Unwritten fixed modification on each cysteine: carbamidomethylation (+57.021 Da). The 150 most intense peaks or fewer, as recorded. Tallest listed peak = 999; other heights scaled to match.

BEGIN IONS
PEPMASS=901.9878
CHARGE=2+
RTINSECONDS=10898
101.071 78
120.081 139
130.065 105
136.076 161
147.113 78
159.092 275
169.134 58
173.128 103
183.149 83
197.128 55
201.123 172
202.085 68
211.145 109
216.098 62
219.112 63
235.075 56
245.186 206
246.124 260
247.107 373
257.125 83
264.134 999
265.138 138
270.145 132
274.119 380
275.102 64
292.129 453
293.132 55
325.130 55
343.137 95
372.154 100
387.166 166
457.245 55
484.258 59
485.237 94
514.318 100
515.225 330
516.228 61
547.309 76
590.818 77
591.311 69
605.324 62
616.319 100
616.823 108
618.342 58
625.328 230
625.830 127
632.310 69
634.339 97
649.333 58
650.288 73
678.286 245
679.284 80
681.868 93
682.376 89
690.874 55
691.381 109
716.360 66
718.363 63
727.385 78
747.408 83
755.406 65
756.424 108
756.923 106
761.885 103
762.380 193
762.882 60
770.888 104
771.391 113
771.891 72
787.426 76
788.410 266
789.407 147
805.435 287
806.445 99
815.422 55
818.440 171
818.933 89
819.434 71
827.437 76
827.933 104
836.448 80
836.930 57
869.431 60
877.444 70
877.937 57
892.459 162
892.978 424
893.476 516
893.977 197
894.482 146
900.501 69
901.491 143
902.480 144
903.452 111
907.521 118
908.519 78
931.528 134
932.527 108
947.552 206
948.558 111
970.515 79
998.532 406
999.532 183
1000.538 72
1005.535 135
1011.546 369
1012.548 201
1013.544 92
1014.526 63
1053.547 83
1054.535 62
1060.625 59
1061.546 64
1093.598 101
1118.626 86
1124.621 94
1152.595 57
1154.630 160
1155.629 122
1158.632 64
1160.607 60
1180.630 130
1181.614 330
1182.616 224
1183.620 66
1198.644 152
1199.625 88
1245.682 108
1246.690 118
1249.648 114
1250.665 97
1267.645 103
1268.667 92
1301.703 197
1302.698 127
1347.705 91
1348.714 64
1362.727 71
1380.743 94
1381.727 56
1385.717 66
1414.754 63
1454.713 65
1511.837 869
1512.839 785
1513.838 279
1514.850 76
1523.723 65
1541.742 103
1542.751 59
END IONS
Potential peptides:
- QYPLFRPPAQWSSLL - very high
Modifications: none; Bond coverage: 6 of 14; Protein's organism: Homo sapiens; Measured neutral mass: 1801.961 Da; Order not shown by the fragments: Q1-Y2, P3-L4, P7-Q10, W11-S13
Fragment assignments:
101.071 → a1+
120.081 → imm. F
136.076 → imm. Y
159.092 → imm. W
173.128 → int. SL-CO
183.149 → int. PL-CO
201.123 → int. SL
211.145 → int. PL
245.186 → y2+
264.134 → a2+
265.138 → a2+ iso1
274.119 → b2-H2O+
275.102 → b2-NH3+
292.129 → b2+
293.132 → b2+ iso1
372.154 → b3-NH3+
484.258 → b4-H2O+
485.237 → b4-NH3+
514.318 → int. PLFR
590.818 → b10-H2O++
591.311 → b10-NH3++
605.324 → y5+
632.310 → b5-NH3+
649.333 → b5+
716.360 → y6-NH3+
756.424 → y13++
756.923 → y13++ iso1
770.888 → b13-H2O++
771.391 → b13-H2O++ iso1
771.891 → b13-H2O++ iso2
787.426 → b6-H2O+
788.410 → b6-NH3+
789.407 → b6-NH3+ iso1
805.435 → b6+
806.445 → b6+ iso1
827.437 → b14-H2O++
827.933 → b14-NH3++
892.978 → p-H2O++
893.476 → p-NH3++
893.977 → p-NH3++ iso1
894.482 → p-NH3++ iso2
998.532 → y9+
999.532 → y9+ iso1
1000.538 → y9+ iso2
1053.547 → b9-NH3+
1154.630 → y10+
1155.629 → y10+ iso1
1180.630 → b10-H2O+
1181.614 → b10-NH3+
1182.616 → b10-NH3+ iso1
1183.620 → b10-NH3+ iso2
1198.644 → b10+
1301.703 → y11+
1302.698 → y11+ iso1
1454.713 → b12-NH3+
1511.837 → y13+
1512.839 → y13+ iso1
1513.838 → y13+ iso2
1514.850 → y13+ iso3
1541.742 → b13-NH3+
1542.751 → b13-NH3+ iso1

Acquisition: Organism: Homo sapiens. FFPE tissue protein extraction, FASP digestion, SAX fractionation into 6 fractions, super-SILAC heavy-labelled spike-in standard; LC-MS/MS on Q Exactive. Sample conditions: material: prostate tissue, FFPE radical prostatectomy; extract: whole cell protein extract, FASP digest; method: super-SILAC spike-in, SAX fractionation, Q Exactive. For these spectra the fragmentation method was HCD.